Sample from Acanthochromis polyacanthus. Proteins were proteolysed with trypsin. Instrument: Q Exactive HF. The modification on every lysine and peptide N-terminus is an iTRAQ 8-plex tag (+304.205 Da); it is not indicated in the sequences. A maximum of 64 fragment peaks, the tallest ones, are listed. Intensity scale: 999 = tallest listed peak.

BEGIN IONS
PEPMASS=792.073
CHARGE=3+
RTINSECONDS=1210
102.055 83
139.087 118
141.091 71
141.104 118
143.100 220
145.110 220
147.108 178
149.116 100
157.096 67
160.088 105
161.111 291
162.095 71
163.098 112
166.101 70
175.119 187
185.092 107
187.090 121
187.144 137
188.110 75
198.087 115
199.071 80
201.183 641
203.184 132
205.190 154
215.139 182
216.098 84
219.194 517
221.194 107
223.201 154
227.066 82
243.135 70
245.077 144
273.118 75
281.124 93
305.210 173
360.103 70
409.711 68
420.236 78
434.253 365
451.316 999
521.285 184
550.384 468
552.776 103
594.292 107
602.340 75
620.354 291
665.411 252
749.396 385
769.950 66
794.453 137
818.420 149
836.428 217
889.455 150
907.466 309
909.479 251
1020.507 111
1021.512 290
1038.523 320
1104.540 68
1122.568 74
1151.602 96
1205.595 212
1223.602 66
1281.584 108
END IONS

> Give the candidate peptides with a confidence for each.
#1 ESVESANTTIEDEDVK | 99%

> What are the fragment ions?
451.316 y1
550.384 y2
665.411 y3
794.453 y4
909.479 y5
1038.523 y6
1151.602 y7
434.253 b1
521.285 b2
620.354 b3
749.396 b4
836.428 b5
907.466 b6
1021.512 b7
1223.602 b9
1020.507 y6-H2O
602.340 b3-H2O
818.420 b5-H2O
889.455 b6-H2O
1104.540 b8-H2O
1205.595 b9-H2O
187.144 internal-TI-CO
198.087 internal-NT-H2O
215.139 internal-TI
216.098 internal-NT
227.066 internal-ED-H2O
243.135 internal-IE
245.077 internal-ED
273.118 internal-SAN
360.103 internal-DED
102.055 imm. E
305.210 whole tag